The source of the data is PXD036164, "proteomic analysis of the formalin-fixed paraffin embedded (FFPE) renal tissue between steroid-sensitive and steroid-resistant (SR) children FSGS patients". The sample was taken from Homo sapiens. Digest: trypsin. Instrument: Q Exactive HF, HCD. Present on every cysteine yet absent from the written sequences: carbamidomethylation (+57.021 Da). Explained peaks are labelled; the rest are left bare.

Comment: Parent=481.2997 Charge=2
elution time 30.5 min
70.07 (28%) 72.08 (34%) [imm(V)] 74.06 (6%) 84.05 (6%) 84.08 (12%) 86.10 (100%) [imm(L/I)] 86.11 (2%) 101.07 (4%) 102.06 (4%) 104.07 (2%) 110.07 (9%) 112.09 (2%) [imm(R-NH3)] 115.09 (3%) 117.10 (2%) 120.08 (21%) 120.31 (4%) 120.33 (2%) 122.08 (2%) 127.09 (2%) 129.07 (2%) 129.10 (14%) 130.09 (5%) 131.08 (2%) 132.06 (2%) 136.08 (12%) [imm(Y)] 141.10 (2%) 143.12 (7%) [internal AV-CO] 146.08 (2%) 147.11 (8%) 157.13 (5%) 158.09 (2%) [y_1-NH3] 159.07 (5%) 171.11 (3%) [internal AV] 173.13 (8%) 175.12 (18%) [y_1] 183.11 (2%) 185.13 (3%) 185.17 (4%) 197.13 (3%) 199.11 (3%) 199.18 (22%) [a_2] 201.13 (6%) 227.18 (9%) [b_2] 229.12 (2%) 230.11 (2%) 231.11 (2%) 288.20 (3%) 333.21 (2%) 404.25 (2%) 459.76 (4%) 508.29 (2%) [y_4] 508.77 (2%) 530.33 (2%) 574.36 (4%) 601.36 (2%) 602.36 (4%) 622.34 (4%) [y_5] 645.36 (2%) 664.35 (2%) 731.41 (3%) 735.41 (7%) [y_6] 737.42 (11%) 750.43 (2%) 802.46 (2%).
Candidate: LLLNYAVR
Certainty: very likely, 95%
Mass error: +9.6 ppm
Matched intensity: 48%
Observed mass: 960.585 Da
Stretches of unproven order: Y5-V7